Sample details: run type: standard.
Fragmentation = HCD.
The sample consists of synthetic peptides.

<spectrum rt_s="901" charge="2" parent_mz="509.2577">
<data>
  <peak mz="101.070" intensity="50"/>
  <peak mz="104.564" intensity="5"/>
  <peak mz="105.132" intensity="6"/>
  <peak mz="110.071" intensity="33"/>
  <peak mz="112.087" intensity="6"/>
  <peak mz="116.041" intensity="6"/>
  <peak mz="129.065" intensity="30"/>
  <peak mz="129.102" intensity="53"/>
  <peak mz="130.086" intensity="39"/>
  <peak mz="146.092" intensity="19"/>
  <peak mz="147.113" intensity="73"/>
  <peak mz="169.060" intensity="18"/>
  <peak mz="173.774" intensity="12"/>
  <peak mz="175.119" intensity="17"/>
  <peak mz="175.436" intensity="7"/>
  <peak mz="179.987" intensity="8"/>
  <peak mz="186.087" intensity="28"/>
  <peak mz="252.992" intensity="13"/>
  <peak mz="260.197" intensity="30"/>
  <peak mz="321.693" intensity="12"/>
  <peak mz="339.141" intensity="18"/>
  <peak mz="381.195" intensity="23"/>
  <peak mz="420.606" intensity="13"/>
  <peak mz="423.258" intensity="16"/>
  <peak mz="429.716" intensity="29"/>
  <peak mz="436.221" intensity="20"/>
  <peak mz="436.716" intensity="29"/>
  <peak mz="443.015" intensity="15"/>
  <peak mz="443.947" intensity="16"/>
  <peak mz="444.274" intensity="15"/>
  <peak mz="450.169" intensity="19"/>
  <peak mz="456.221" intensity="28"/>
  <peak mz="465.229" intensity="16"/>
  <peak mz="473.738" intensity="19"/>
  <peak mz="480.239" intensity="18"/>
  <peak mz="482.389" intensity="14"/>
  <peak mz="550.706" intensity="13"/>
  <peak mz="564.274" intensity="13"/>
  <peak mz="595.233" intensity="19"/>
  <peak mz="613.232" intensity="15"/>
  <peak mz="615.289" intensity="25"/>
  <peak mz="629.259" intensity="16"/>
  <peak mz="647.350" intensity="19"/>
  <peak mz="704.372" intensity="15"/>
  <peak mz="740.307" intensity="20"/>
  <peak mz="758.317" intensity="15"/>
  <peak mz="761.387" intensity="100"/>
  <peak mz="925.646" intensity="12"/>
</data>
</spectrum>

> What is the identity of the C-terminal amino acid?
Lysine (K).

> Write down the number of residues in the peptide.
10 amino acid residues.

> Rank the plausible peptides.
AGQGGHSYLK
Match probability: 0.99

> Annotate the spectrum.
147.113 (y1), 260.197 (y2), 423.258 (y3), 647.350 (y5), 704.372 (y6), 761.387 (y7), 381.195 (y7^2), 473.738 (y9^2), 129.065 (b2), 758.317 (b8), 129.102 (y1-H2O), 130.086 (y1-NH3), 436.221 (y8-H2O^2), 436.716 (y8-NH3^2), 465.229 (y9-NH3^2), 740.307 (b8-H2O), 101.070 (a2), 186.087 (GQ internal), 339.141 (GGHS internal), 110.071 (H immonium)

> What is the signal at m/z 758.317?
The ion observed at m/z 758.317 is b8. It represents the first 8 residues (AGQGGHSY), charge 1+.

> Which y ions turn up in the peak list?
y1, y2, y3, y5, y6, y7 and y9.

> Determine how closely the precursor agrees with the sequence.
The calculated m/z equals 509.2592; accordingly, the error equals -3.0 ppm.